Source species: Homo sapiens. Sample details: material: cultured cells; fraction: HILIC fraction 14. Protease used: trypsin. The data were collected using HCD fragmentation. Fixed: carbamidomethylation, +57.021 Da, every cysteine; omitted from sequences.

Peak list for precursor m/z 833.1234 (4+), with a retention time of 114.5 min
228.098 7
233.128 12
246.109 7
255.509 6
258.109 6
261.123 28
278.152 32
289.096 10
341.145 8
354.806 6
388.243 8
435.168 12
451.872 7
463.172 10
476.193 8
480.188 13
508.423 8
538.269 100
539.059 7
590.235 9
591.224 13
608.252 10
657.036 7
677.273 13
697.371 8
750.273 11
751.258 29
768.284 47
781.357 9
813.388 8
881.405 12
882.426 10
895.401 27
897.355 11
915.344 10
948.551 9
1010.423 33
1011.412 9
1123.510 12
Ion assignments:
278.152,y2
538.269,y4
781.357,y6
895.401,y7
1010.423,y8
1123.510,y9
480.188,b4
608.252,b5
768.284,b6
915.344,b7
261.123,y2-NH3
463.172,b4-NH3
590.235,b5-H2O
591.224,b5-NH3
750.273,b6-H2O
751.258,b6-NH3
897.355,b7-H2O
881.405,b14-H2O(2+)
289.096,int QC
341.145,int NEP
Candidate: QMGYQCFVSFFDLRDPSQIDNNEPYMK, probability 90%
Modifications: only the fixed ones
Mass error: +0.5 ppm
Backbone bonds with an ion: 10 of 26
Taxon: Homo sapiens
Residues the ladder does not order: Q1-Y4, V8-Q18, N22-E23, P24-Y25, M26-K27